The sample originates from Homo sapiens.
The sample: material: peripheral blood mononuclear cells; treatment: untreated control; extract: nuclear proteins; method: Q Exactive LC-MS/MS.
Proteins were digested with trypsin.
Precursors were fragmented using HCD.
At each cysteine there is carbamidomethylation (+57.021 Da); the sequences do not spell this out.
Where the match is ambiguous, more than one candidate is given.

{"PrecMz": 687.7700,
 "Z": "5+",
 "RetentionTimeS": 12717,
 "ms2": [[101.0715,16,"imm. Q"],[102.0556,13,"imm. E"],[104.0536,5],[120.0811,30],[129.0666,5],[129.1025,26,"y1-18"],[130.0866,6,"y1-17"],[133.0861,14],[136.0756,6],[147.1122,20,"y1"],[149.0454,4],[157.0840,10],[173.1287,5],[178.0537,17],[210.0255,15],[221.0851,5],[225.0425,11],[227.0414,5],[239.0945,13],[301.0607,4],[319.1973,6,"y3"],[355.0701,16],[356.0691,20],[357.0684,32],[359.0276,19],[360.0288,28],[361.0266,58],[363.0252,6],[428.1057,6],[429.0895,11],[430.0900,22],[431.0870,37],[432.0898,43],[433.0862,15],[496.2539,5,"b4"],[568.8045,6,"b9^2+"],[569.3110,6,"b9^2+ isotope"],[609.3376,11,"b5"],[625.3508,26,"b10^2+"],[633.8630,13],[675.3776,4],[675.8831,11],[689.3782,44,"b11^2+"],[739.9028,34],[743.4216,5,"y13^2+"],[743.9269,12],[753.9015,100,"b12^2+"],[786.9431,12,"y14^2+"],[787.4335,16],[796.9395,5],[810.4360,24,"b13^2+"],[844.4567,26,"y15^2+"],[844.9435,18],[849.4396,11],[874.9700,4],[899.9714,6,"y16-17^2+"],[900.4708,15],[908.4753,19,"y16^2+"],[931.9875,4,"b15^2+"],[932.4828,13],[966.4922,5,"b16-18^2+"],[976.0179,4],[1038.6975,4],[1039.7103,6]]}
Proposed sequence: [-17.0265]-QRVELLERELQELQDSLNAEREKVQVTAK
Posterior probability: 90%
Modified residues: cyclisation to pyroglutamate on the N-terminus
Molecular formula: C146H248N44O51
Calculated monoisotopic mass: 3433.8165 Da
Error: -0.8 ppm
Protein: Nucleoprotein TPR (TPR, P12270)
Residues: 1226-1254
Organism: Homo sapiens
Measured neutral mass: 3433.814 Da
Residues the ladder does not order: Q1-E4, L6-E9, L17-V26, T27-A28